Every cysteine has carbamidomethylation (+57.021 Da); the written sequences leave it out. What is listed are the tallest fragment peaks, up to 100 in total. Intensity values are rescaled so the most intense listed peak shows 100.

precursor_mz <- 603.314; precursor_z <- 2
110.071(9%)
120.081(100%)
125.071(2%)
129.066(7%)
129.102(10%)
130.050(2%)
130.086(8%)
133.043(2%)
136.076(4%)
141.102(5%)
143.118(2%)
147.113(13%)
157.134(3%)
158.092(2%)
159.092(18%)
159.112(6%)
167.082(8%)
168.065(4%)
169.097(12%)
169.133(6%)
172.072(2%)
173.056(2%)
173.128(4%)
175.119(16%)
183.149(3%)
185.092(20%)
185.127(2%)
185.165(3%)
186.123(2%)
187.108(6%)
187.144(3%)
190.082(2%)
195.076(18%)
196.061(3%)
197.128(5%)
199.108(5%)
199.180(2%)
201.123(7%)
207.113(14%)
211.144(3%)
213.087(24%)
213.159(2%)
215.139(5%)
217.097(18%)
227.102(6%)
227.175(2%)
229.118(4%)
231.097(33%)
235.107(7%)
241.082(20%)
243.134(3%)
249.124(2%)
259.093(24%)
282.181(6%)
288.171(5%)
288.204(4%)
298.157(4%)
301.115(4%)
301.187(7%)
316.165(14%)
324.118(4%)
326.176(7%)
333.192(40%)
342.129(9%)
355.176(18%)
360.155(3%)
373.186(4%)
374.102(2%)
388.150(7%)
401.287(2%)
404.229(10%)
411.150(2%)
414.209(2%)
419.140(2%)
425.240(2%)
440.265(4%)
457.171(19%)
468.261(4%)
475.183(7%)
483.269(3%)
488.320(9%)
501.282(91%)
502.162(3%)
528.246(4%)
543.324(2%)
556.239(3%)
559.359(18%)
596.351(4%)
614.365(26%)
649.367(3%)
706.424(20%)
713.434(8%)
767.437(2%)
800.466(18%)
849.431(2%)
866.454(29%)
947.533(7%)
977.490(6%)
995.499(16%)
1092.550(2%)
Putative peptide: EEFSVLPAWK
ID confidence: 99%
Could also be: none in contention
Modified residues: none; Chemical formula: C58H84N12O16; Theoretical neutral mass: 1204.6128 Da; Precursor neutral mass: 1204.613 Da
Peak annotations: imm F (120.081) | y1-H2O (129.102) | y1-NH3 (130.086) | internal PA-CO (141.102) | y1 (147.113) | imm W (159.092) | internal SV-CO (159.112) | internal PA (169.097) | internal LP-CO (183.149) | internal VL-CO (185.165) | internal SV (187.108) | internal FS-CO (207.113) | internal LP (211.144) | internal VL (213.159) | internal FS-H2O (217.097) | a2 (231.097) | internal FS (235.107) | b2-H2O (241.082) | b2 (259.093) | internal LPA (282.181) | y2-NH3 (316.165) | y2 (333.192) | internal PAW (355.176) | b3-H2O (388.150) | y3 (404.229) | internal LPAW (468.261) | b4-H2O (475.183) | y4-H2O (483.269) | y4 (501.282) | y5 (614.365) | y6 (713.434) | y7 (800.466) | y8 (947.533)

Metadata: The study's record names Spodoptera frugiperda and Trichoplusia ni. Sample details: strain: Sf21; material: cells; extract: tryptic peptides, high pH reversed-phase prefractionated; method: MaxQuant Andromeda peak list, HCD FTMS. Proteolysis: trypsin. Peaks come from MaxQuant's processed lists, in which most multiply charged fragments are given as 1+.